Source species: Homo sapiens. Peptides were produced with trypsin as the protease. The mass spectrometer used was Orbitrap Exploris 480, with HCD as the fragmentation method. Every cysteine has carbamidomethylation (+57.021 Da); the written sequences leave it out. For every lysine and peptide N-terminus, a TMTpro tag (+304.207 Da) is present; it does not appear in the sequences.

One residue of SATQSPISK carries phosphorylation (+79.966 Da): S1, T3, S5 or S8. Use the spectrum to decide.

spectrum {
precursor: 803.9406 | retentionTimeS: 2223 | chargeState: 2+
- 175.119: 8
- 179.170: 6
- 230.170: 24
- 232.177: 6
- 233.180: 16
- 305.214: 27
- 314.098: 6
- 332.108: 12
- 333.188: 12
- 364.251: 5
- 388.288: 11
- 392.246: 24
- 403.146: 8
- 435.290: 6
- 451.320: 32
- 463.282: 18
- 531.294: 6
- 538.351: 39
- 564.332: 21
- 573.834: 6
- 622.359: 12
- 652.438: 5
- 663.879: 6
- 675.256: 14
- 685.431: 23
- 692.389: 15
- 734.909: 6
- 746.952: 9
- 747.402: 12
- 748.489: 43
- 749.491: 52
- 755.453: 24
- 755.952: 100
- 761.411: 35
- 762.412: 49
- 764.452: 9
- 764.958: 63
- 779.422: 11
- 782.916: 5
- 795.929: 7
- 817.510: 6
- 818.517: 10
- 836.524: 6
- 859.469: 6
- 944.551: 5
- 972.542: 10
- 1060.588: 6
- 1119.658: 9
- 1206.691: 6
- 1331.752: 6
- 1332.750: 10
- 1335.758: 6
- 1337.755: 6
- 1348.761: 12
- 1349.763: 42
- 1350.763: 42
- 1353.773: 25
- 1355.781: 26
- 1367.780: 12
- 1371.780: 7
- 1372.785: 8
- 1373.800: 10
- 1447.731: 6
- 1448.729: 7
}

The modification lies on S5, hence SATQS(+79.97)PISK. b3 at 564.332 and b4 at 692.389 can be explained by S5 but not by T3. A modification at S5 accounts for y2 at 538.351 and y4 at 748.489, whereas one at S8 does not. Ion(s) b1 at 392.246, b2 at 463.282 and b3 at 564.332: match for S5, no match for S1.

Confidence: confident, 99%
Marked peaks: 451.32 (y1), 538.35 (y2), 748.49 (y4), 392.25 (b1), 463.28 (b2), 564.33 (b3), 692.39 (b4), 817.51 (y5-H3PO4), 761.41 (b5-H3PO4), 364.25 (a1), 435.29 (a2), 305.21 (whole tag)